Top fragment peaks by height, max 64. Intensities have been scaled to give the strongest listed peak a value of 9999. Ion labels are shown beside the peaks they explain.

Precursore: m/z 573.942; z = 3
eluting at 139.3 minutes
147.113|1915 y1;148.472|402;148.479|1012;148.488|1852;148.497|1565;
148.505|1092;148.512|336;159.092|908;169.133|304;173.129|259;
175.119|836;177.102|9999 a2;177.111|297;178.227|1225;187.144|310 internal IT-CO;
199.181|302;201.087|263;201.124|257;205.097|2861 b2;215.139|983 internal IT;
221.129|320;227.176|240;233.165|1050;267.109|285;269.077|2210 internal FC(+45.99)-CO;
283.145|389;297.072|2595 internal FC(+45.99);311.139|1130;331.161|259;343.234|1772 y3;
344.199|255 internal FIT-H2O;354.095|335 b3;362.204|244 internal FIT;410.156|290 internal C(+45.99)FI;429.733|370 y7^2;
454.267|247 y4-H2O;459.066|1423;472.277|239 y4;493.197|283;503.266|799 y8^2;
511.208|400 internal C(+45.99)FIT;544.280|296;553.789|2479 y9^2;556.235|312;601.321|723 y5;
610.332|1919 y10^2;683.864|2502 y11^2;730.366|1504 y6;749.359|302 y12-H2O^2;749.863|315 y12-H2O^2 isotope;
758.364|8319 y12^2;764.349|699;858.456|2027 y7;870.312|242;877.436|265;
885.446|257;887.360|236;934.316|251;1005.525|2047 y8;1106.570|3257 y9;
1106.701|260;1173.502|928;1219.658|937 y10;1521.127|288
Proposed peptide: GFC(+45.99)FITFKEEEPVK
Confidence: 0.99
Chemical formula: C80H118N16O22S2
Calculated mass: 1718.8048 Da
Explained intensity: 72%
Cleavages seen: 11 of 13
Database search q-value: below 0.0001
Protein match: Heterogeneous nuclear ribonucleoprotein D0 (Hnrnpd, Q60668)
Residues: 224-237
Measured neutral mass: 1718.804 Da

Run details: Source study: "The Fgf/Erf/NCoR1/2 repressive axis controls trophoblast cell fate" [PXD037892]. Organism: Mus musculus. Sample details: strain: TSGFP trophoblast stem cell line; material: trophoblast stem cells; genotype: Tbl1x-3xFlag overexpression; treatment: PD0325901; dose: 3 µM; extract: anti-FLAG co-immunoprecipitation of nuclear extract, on-bead digest; method: Orbitrap Fusion Lumos. The protease here was trypsin. Fragmentation type: HCD.